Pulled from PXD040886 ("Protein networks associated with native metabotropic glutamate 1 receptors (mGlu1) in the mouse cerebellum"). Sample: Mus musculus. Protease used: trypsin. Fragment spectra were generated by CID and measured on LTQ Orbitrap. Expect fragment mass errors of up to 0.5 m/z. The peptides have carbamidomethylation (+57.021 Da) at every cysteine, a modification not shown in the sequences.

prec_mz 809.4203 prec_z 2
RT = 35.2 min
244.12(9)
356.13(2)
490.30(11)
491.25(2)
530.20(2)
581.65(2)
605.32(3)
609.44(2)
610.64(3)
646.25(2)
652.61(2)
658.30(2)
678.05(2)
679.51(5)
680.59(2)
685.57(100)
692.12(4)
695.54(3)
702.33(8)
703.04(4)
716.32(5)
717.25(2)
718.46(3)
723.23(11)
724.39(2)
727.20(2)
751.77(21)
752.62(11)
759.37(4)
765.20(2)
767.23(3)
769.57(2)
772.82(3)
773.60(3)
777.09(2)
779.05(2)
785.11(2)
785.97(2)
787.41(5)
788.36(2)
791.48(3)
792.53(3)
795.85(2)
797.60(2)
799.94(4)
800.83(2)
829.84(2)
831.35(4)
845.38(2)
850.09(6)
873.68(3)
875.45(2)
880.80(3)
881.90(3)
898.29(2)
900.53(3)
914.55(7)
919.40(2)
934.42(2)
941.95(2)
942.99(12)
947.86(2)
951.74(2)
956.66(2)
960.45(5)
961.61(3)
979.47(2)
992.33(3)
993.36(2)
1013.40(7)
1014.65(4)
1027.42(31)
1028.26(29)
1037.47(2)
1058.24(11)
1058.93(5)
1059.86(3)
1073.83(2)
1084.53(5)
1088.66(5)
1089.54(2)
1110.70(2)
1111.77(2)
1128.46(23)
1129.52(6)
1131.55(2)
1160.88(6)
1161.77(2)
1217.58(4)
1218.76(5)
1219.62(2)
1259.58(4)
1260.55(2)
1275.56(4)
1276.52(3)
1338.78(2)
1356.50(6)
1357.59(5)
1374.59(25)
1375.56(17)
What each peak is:
m/z 244.12: y_2 +PK
m/z 490.30: y_4 +FV
m/z 605.32: y_5 +D
m/z 718.46: y_6 +L
m/z 831.35: y_7 +L
m/z 960.45: y_8 +E
m/z 1088.66: y_9 +K
m/z 1217.58: y_10 +E
m/z 702.33: y_12²⁺ +GE
m/z 751.77: y_13²⁺ +V
m/z 530.20: b_5
m/z 787.41: b_7 +KE
m/z 1013.40: b_9 +LL
m/z 1128.46: b_10 +D
m/z 1275.56: b_11 +F
m/z 1374.59: b_12 +V
m/z 491.25: y_4 13C
m/z 788.36: b_7 13C
m/z 961.61: y_8 13C
m/z 1089.54: y_9 13C
m/z 1129.52: b_10 13C
m/z 1276.52: b_11 13C
m/z 1375.56: b_12 13C
Best match: DVGEEKELLDFVPK [very high, 99%]
PTMs: none | Bond coverage: 11 of 13 | Organism: Mus musculus | Order not fixed by the main ion series: G3-E4, P13-K14